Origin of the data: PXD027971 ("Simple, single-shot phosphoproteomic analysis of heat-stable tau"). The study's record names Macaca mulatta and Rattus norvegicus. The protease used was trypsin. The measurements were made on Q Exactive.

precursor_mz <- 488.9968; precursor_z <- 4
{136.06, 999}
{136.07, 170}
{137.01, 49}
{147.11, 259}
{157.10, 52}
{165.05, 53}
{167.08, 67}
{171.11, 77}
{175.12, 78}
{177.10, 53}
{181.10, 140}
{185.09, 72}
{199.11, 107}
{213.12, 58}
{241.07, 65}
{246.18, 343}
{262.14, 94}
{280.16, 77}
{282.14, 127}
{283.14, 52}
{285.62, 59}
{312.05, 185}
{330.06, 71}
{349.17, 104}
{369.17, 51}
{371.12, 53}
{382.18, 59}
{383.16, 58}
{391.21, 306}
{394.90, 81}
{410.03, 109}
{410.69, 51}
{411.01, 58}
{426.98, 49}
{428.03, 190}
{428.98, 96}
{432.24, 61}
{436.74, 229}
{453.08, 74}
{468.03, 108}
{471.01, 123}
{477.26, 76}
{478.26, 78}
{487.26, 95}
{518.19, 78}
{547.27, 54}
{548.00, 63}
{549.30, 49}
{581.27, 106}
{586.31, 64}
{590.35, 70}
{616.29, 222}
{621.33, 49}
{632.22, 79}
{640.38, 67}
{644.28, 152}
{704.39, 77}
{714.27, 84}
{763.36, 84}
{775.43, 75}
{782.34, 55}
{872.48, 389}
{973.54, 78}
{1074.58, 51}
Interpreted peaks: 147.11 (y_1 +K), 262.14 (y_2 +D), 349.17 (y_3 +S), 477.26 (y_4 +K), 590.35 (y_5 +L), 704.39 (y_6 +N), 775.43 (y_7 +A), 872.48 (y_8 +P), 436.74 (y_8²⁺), 973.54 (y_9 +T), 487.26 (y_9²⁺), 1074.58 (y_10 +T), 586.31 (y_11²⁺ +P), 391.21 (y_11³⁺), 581.27 (b_5), 782.34 (b_7 +NS), 478.26 (y_9-H2O²⁺), 621.33 (y_12-NH3²⁺), 383.16 (b_7-NH3²⁺), 616.29 (b_12-H2O²⁺), 283.14 (PAN internal)
Proposed sequence: HKDAENSPTTPANLKSDK - 0.99
PTMs: none
Share of listed intensity explained: 35%
Cleavages seen: 12 of 17
Precursor neutral mass: 1951.958 Da